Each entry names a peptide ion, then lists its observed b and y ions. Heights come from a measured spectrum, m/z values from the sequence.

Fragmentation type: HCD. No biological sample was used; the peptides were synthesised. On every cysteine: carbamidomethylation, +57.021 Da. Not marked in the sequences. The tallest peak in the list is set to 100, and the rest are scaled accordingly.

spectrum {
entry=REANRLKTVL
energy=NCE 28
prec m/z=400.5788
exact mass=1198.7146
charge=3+
m/e | RA | annotation
:-: | :-: | :-:
132.1019 | 57 | y1
231.1703 | 10 | y2
286.1510 | 3 | b2
314.1697 | 10 | b5²⁺
370.7117 | 4 | b6²⁺
434.7592 | 70 | b7²⁺
485.2831 | 51 | b8²⁺
534.8173 | 100 | b9²⁺
}

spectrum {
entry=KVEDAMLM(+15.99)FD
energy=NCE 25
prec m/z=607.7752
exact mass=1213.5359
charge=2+
m/e | RA | annotation
:-: | :-: | :-:
134.0448 | 6 | y1
228.1707 | 2 | b2
281.1132 | 100 | y2
357.2133 | 6 | b3
394.2046 | 12 | b7²⁺
428.1486 | 30 | y3
467.7223 | 47 | b8²⁺
472.2402 | 5 | b4
541.2327 | 16 | y4
543.2773 | 8 | b5
672.2731 | 4 | y5
674.3178 | 21 | b6
787.4019 | 33 | b7
934.4373 | 50 | b8
1081.5056 | 2 | b9
}

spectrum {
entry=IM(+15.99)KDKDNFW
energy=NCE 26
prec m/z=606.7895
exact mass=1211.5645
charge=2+
m/e | RA | annotation
:-: | :-: | :-:
205.0972 | 41 | y1
261.1267 | 37 | b2
352.1656 | 17 | y2
389.2217 | 3 | b3
431.2104 | 3 | b7²⁺
466.2085 | 3 | y3
476.7298 | 5 | y7²⁺
504.2487 | 8 | b4
504.7446 | 95 | b8²⁺
550.2475 | 61 | y8²⁺
632.3436 | 3 | b5
709.3304 | 9 | y5
747.3705 | 9 | b6
824.3574 | 25 | y6
861.4135 | 19 | b7
952.4523 | 100 | y7
1008.4819 | 33 | b8
1099.4877 | 9 | y8
}

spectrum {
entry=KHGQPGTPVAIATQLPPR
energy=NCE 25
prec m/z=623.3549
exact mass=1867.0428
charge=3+
m/e | RA | annotation
:-: | :-: | :-:
175.1190 | 7 | y1
266.1612 | 2 | b2
272.1717 | 6 | y2
353.6852 | 5 | b7²⁺
356.2110 | 6 | y6²⁺
369.2245 | 100 | y3
402.2116 | 9 | b8²⁺
448.2716 | 2 | y8²⁺
451.2412 | 8 | b4
451.7458 | 20 | b9²⁺
482.3085 | 35 | y4
487.2643 | 64 | b10²⁺
543.8063 | 60 | b11²⁺
579.3250 | 63 | b12²⁺
581.8508 | 9 | y11²⁺
610.3671 | 23 | y5
629.8488 | 22 | b13²⁺
693.8781 | 31 | b14²⁺
706.3631 | 18 | b7
709.4117 | 2 | y14²⁺
711.4148 | 53 | y6
750.4201 | 54 | b15²⁺
782.4519 | 49 | y7
798.9465 | 2 | b16²⁺
895.5359 | 20 | y8
902.4843 | 12 | b9
966.5731 | 20 | y9
973.5214 | 28 | b10
1086.6055 | 11 | b11
1157.6426 | 6 | b12
}

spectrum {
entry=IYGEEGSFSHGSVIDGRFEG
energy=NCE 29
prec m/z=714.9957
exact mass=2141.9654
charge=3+
m/e | RA | annotation
:-: | :-: | :-:
277.1547 | 15 | b2
334.1761 | 6 | b3
565.2729 | 21 | y5
587.2860 | 6 | y11²⁺
626.2675 | 4 | b12²⁺
630.8020 | 3 | y12²⁺
680.2998 | 11 | y6
704.3362 | 4 | y13²⁺
747.8522 | 3 | y14²⁺
776.3630 | 18 | y15²⁺
793.3839 | 7 | y7
840.8843 | 16 | y16²⁺
892.4523 | 3 | y8
905.4056 | 7 | y17²⁺
933.9163 | 100 | y18²⁺
979.4843 | 5 | y9
1015.4479 | 44 | y19²⁺
1036.5059 | 20 | y10
1173.5647 | 6 | y11
1260.5967 | 6 | y12
}

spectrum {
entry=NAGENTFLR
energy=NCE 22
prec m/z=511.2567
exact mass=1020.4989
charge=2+
m/e | RA | annotation
:-: | :-: | :-:
175.1190 | 8 | y1
186.0873 | 64 | b2
243.1088 | 6 | b3
288.2030 | 5 | y2
372.1514 | 10 | b4
390.2060 | 1 | y6²⁺
418.7167 | 3 | y7²⁺
435.2714 | 8 | y3
454.2352 | 20 | y8²⁺
486.1943 | 2 | b5
536.3191 | 8 | y4
587.2420 | 1 | b6
650.3621 | 24 | y5
779.4046 | 12 | y6
836.4261 | 100 | y7
907.4632 | 4 | y8
}

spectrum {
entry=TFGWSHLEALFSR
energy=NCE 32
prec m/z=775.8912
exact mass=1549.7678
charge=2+
m/e | RA | annotation
:-: | :-: | :-:
175.1190 | 23 | y1
249.1234 | 35 | b2
262.1510 | 11 | y2
306.1448 | 40 | b3
409.2194 | 19 | y3
486.7667 | 43 | y8²⁺
492.2242 | 6 | b4
522.3035 | 15 | y4
530.2827 | 28 | y9²⁺
579.2562 | 8 | b5
593.3406 | 45 | y5
623.3224 | 15 | y10²⁺
651.8331 | 76 | y11²⁺
716.3151 | 11 | b6
722.3832 | 83 | y6
725.3673 | 26 | y12²⁺
829.3992 | 11 | b7
835.4672 | 95 | y7
958.4418 | 9 | b8
972.5261 | 71 | y8
1029.4789 | 8 | b9
1059.5582 | 100 | y9
1142.5629 | 5 | b10
1245.6375 | 11 | y10
1289.6313 | 3 | b11
1302.6589 | 49 | y11
1449.7274 | 4 | y12
}

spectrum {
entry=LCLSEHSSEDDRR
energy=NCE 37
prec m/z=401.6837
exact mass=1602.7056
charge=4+
m/e | RA | annotation
:-: | :-: | :-:
166.1137 | 41 | y2²⁺
175.1190 | 80 | y1
223.6271 | 100 | y3²⁺
274.1220 | 16 | b2
281.1406 | 7 | y4²⁺
331.2201 | 35 | y2
334.4847 | 12 | y8³⁺
345.6619 | 1 | y5²⁺
389.1779 | 13 | y6²⁺
406.5096 | 3 | y10³⁺
432.6939 | 49 | y7²⁺
446.2470 | 8 | y3
501.2234 | 34 | y8²⁺
561.2739 | 3 | y4
565.7447 | 10 | y9²⁺
609.2607 | 43 | y10²⁺
665.8027 | 6 | y11²⁺
777.3486 | 2 | y6
864.3806 | 3 | y7
}

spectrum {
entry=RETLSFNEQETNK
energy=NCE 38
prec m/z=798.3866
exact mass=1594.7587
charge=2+
m/e | RA | annotation
:-: | :-: | :-:
147.1128 | 46 | y1
261.1557 | 56 | y2
286.1510 | 12 | b2
362.2034 | 42 | y3
387.1987 | 14 | b3
424.7167 | 2 | b7²⁺
489.2380 | 20 | b8²⁺
491.2460 | 16 | y4
500.2827 | 37 | b4
587.3148 | 56 | b5
617.7886 | 8 | b10²⁺
619.3046 | 6 | y5
734.3832 | 63 | b6
748.3472 | 2 | y6
848.4261 | 81 | b7
862.3901 | 2 | y7
977.4687 | 100 | b8
1009.4585 | 2 | y8
1096.4906 | 2 | y9
1105.5272 | 38 | b9
1234.5698 | 40 | b10
1335.6176 | 10 | b11
1449.6605 | 7 | b12
}

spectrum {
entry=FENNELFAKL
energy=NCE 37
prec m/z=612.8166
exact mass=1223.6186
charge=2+
m/e | RA | annotation
:-: | :-: | :-:
132.1019 | 9 | y1
260.1969 | 100 | y2
277.1183 | 75 | b2
331.2340 | 56 | y3
391.1612 | 16 | b3
478.3024 | 68 | y4
505.2041 | 11 | b4
591.3865 | 22 | y5
634.2467 | 14 | b5
720.4291 | 10 | y6
747.3308 | 5 | b6
834.4720 | 10 | y7
948.5149 | 28 | y8
1077.5575 | 14 | y9
}

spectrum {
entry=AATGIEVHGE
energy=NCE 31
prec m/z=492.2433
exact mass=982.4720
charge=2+
m/e | RA | annotation
:-: | :-: | :-:
143.0815 | 58 | b2
148.0604 | 11 | y1
205.0819 | 9 | y2
244.1292 | 20 | b3
301.1506 | 8 | b4
342.1408 | 70 | y3
370.6823 | 4 | y7²⁺
414.2347 | 4 | b5
418.7167 | 2 | b9²⁺
421.2061 | 51 | y8²⁺
441.2092 | 38 | y4
456.7247 | 3 | y9²⁺
570.2518 | 87 | y5
683.3359 | 43 | y6
740.3574 | 100 | y7
841.4050 | 70 | y8
912.4421 | 6 | y9
}

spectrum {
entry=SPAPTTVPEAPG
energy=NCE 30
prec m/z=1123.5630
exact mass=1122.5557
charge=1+
m/e | RA | annotation
:-: | :-: | :-:
173.0921 | 19 | y2
244.1292 | 19 | y3
256.1292 | 17 | b3
353.1819 | 14 | b4
454.2296 | 14 | b5
470.2245 | 58 | y5
555.2773 | 19 | b6
569.2930 | 10 | y6
654.3457 | 100 | b7
951.4782 | 27 | b10
}

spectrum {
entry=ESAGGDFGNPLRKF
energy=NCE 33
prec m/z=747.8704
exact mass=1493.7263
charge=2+
m/e | RA | annotation
:-: | :-: | :-:
166.0863 | 5 | y1
217.0819 | 14 | b2
288.1190 | 37 | b3
294.1812 | 14 | y2
345.1405 | 26 | b4
402.1619 | 6 | b5
416.2454 | 4 | y7²⁺
450.2823 | 18 | y3
489.7796 | 24 | y8²⁺
517.1889 | 11 | b6
563.3664 | 7 | y4
575.8038 | 8 | y10²⁺
604.3146 | 23 | y11²⁺
639.8331 | 13 | y12²⁺
660.4191 | 100 | y5
664.2573 | 5 | b7
683.3491 | 26 | y13²⁺
774.4621 | 20 | y6
831.4835 | 64 | y7
978.5519 | 60 | y8
1093.5789 | 18 | y9
1150.6003 | 27 | y10
1201.5596 | 5 | b12
1207.6218 | 71 | y11
1278.6589 | 14 | y12
}

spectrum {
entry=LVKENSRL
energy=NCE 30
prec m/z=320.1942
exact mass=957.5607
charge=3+
m/e | RA | annotation
:-: | :-: | :-:
132.1019 | 1 | y1
288.2030 | 2 | y2
373.7114 | 47 | y6²⁺
375.2350 | 9 | y3
423.2456 | 9 | y7²⁺
470.2973 | 1 | b4
489.2780 | 28 | y4
618.3206 | 100 | y5
746.4155 | 16 | y6
}